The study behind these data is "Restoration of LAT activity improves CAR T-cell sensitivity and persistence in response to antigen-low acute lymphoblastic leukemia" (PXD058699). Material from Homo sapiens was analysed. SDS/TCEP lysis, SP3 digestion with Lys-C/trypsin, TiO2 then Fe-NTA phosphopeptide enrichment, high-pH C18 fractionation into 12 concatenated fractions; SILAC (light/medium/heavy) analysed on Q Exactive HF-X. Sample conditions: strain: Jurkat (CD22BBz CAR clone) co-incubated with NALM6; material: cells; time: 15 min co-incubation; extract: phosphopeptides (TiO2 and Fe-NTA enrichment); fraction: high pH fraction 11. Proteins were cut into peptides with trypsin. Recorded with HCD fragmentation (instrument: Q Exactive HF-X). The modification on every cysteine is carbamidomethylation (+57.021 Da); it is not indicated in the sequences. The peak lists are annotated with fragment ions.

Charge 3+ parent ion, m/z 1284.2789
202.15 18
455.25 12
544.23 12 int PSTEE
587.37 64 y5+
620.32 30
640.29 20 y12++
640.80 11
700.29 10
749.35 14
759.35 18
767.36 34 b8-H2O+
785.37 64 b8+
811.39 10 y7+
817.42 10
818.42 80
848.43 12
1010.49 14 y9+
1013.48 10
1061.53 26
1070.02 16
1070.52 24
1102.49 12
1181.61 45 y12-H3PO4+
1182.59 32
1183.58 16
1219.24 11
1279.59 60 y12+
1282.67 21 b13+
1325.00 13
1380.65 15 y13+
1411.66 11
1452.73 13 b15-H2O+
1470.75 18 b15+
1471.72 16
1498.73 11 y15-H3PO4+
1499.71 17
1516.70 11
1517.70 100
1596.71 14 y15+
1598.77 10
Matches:
  TDTPPSSVPTSVISTPSTEEIQSETPGDAQGS[Phospho]PPELK[Label:2H(4)] (prob. 90%)
Chemical formula: C159H253[2H]4N40O68P; Theoretical neutral mass: 3849.7871 Da; Error: +7.2 ppm; Matched intensity: 43%; Source protein: Chromatin assembly factor 1 subunit B (CHAF1B, Q13112); Position in protein: 507-543; Protein's organism: Homo sapiens; Order not fixed by the main ion series: T1-V8, P9-I13, S14-T15, P16-Q22, S23-E24, P26-D28, A29-Q30, G31-S32, P33-K37